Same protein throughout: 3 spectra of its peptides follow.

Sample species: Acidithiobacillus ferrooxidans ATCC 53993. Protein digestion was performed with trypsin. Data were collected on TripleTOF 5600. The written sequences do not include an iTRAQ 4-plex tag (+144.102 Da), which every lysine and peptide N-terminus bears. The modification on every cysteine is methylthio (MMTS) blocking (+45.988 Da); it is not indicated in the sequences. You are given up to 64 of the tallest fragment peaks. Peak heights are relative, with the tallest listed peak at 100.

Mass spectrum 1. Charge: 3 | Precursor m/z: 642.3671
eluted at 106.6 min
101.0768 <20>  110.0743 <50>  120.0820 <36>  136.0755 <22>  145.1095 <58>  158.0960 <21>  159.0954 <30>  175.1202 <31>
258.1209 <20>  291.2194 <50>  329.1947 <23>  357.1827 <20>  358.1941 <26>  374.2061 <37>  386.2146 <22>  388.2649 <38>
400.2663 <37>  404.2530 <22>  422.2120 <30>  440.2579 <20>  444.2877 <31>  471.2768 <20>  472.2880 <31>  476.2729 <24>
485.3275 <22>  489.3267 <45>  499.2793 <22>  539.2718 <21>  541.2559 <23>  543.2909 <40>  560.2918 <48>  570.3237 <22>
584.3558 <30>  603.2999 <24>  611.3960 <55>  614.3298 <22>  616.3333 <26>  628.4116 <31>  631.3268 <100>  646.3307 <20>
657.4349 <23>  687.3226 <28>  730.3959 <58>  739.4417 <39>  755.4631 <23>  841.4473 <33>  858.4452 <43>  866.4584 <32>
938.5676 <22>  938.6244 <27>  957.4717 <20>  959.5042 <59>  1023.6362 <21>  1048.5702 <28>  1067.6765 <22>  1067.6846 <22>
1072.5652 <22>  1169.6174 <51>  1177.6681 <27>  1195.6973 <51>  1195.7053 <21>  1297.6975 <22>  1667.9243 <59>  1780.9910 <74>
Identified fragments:
y_1 +R: 175.12
y_5: 560.29
y_6 +A: 631.33
y_7 +V: 730.40
y_8 +Q: 858.45
y_9 +T: 959.50
y_12 +QPL: 1297.70
y_15 +TLR: 1667.92
b_8: 1067.68
b_9 +Q: 1195.71
y_4-NH3: 357.18
b_4-NH3: 611.40
cleaved tag: 145.11
Leading candidate: ITLRQPLTQVAWAGAR [confident, 99%]

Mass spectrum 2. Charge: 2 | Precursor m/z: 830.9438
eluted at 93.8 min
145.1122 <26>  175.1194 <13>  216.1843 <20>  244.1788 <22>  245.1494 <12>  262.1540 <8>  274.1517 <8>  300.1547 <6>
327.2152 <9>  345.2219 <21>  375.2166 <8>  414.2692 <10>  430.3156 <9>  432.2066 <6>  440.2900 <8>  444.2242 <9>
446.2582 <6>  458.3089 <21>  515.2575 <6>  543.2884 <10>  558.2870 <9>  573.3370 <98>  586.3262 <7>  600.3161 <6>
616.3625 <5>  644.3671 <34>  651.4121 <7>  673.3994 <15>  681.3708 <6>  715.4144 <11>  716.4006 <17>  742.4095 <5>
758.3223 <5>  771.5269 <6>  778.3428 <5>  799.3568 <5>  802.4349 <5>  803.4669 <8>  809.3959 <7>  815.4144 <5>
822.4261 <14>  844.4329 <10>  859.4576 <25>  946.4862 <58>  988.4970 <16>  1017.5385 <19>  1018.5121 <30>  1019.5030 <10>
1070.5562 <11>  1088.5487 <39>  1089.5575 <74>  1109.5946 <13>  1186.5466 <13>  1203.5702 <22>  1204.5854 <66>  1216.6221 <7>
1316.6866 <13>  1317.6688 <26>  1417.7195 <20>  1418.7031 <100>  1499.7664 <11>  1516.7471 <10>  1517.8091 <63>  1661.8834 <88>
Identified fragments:
y_1 +R: 175.12
y_2 +S: 262.15
y_6: 673.40
y_9 +SGE: 946.49
y_10 +A: 1017.54
y_11 +A: 1088.55
y_13 +LD: 1316.69
y_14 +T: 1417.72
b_1 +V: 244.18
b_2 +T: 345.22
b_3 +L: 458.31
b_4 +D: 573.34
b_5 +A: 644.37
b_6 +A: 715.41
b_7 +S: 802.43
b_8 +G: 859.46
b_9 +E: 988.50
y_11-H2O: 1070.56
y_12-NH3: 1186.55
b_2-H2O: 327.22
a_1: 216.18
a_3: 430.32
p-NH3^2+: 822.43
internal-LDA: 300.15
Leading candidate: VTLDAASGEVQALSR [confident, 99%]

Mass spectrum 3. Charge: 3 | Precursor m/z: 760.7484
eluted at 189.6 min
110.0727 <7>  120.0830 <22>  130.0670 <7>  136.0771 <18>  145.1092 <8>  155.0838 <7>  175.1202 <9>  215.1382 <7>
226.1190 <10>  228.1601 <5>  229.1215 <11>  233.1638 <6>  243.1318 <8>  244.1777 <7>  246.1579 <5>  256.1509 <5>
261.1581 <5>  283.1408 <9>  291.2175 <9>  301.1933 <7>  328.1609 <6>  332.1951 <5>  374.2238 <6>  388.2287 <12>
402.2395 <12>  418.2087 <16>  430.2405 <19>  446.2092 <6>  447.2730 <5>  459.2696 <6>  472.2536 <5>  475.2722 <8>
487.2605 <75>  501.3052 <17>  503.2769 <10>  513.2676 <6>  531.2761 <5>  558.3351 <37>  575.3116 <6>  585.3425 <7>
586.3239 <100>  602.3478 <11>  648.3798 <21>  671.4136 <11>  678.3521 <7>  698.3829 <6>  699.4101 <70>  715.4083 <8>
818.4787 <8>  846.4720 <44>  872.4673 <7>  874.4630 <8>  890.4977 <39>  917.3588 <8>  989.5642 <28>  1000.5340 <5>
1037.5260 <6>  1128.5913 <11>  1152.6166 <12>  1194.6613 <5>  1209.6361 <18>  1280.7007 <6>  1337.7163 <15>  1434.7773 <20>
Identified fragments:
y_1 +R: 175.12
y_2 +A: 246.16
y_4 +AA: 388.23
y_5 +L: 501.31
y_6 +F: 648.38
y_8 +EL: 890.50
y_9 +V: 989.56
y_12 +AGY: 1280.70
y_13 +G: 1337.72
y_14 +P: 1434.78
b_1 +V: 244.18
b_2 +G: 301.19
b_3 +E: 430.24
b_4 +G: 487.26
b_5 +V: 586.32
b_6 +I: 699.41
b_7 +F: 846.47
a_3: 402.24
a_4: 459.27
a_5: 558.34
a_6: 671.41
internal-EL-CO: 215.14
internal-PGA: 226.12
internal-IF-CO: 233.16
internal-EL: 243.13
internal-IF: 261.16
internal-PGAG: 283.14
internal-FLA: 332.20
F immonium: 120.08
Y immonium: 136.08
cleaved tag: 145.11
Leading candidate: VGEGVIFPGAGYVELFLAAAR [confident, 99%]

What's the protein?
Type I polyketide synthase (DN052_11300, A0A2W1KGV0).